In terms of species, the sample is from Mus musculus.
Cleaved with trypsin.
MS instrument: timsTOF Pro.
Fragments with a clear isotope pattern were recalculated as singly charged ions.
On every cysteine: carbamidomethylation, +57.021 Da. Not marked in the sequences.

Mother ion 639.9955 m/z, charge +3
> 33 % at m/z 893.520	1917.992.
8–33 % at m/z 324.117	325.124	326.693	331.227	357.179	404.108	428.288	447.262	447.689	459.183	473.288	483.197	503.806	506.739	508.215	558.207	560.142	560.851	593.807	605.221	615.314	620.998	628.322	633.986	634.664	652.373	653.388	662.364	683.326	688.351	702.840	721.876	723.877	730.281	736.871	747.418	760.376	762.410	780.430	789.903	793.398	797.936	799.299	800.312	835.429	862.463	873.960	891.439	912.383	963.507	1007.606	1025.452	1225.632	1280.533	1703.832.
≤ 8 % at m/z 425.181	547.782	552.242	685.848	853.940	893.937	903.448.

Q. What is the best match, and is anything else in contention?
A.
- GHEDICSLLLQHSPALK: 0.99

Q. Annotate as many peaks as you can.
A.
y6(2+): 326.693
y4: 428.288
y8(2+): 447.262
b8-18(2+): 447.689
y9(2+): 503.806
b5: 552.242
prec-18(3+): 633.986
y6: 652.373
y7: 780.430
y14(2+): 797.936
b7: 799.299
y15-17(2+): 853.940
y15(2+): 862.463
y8: 893.520
b8: 912.383
b9: 1025.452
prec: 1917.992

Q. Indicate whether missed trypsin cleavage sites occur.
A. Zero.